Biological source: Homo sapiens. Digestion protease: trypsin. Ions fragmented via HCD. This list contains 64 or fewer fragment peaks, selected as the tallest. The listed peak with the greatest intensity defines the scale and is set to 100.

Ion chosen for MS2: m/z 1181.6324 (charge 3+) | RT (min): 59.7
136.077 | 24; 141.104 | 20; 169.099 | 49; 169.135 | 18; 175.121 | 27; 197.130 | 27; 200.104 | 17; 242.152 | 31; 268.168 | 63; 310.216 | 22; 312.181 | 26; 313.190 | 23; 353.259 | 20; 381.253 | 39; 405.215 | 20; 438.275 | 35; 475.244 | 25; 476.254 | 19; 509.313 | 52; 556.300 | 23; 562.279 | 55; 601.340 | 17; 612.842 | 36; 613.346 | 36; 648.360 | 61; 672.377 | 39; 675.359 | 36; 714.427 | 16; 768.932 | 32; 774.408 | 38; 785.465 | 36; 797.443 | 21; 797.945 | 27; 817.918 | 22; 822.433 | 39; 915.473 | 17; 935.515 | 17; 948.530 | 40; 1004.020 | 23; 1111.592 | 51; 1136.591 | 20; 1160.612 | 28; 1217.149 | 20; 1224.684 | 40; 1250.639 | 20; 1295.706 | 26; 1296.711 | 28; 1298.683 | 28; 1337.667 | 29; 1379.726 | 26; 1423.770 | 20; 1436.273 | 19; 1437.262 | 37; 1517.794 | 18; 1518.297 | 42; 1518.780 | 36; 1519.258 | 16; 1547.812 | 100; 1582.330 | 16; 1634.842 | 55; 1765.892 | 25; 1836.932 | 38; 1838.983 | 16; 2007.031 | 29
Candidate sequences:
#1 APVLQYLYYLAQIGIAMSPLSNNSLFLSYHR	50%
#2 PAVLQYLYYLAQIGIAMSPLSNNSLFLSYHR	45%
Neutral mass: 3541.875 Da
Ions assigned, assuming the first:
| m/z | ion |
|---|---|
| 136.077 | immonium Y |
| 141.104 | a2 |
| 169.099 | b2 |
| 169.135 | int PV-CO |
| 175.121 | y1 |
| 197.130 | int PV |
| 200.104 | int AQ |
| 242.152 | int LQ |
| 268.168 | b3 |
| 310.216 | int PVL |
| 312.181 | y2 |
| 313.190 | int LAQ |
| 353.259 | a4 |
| 381.253 | b4 |
| 405.215 | int LQY |
| 438.275 | int PVLQ |
| 475.244 | y3 |
| 476.254 | int YLAQ |
| 509.313 | b5 |
| 562.279 | y4 |
| 601.340 | int PVLQY |
| 672.377 | b6 |
| 675.359 | y5 |
| 714.427 | int PVLQYL |
| 774.408 | y13++ |
| 785.465 | b7 |
| 817.918 | y14++ |
| 822.433 | y6 |
| 935.515 | y7 |
| 948.530 | b8 |
| 1004.020 | y18++ |
| 1111.592 | b9 |
| 1136.591 | y9 |
| 1224.684 | b10 |
| 1250.639 | y10 |
| 1295.706 | b11 |
| 1296.711 | b11 isotope |
| 1337.667 | y11 |
| 1379.726 | y24++ |
| 1423.770 | b12 |
| 1436.273 | y25++ |
| 1517.794 | y26++ |
| 1518.297 | y26++ isotope |
| 1547.812 | y13 |
| 1634.842 | y14 |
| 1765.892 | y15 |
| 1836.932 | y16 |
| 2007.031 | y18 |